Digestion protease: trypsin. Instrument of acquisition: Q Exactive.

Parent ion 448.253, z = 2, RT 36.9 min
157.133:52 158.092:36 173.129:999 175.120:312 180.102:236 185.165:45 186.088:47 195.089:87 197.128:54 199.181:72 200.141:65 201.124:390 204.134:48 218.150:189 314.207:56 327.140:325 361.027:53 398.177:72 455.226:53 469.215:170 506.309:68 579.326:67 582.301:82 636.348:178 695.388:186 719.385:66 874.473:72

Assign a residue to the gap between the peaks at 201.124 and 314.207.
Gap 113.083: leucine or isoleucine (L/I), residue mass 113.084.

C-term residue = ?
That is asparagine (N).

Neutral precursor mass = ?
The neutral mass is 894.491 Da, from (m/z − 1.00728) × 2.

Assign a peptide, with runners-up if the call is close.
TVLIAAHGN
Confidence in the match: confident
Other contenders: -

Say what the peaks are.
327.140: y3, 398.177: y4, 469.215: y5, 582.301: y6, 695.388: y7, 201.124: b2, 314.207: b3, 173.129: a2, 195.089: int HG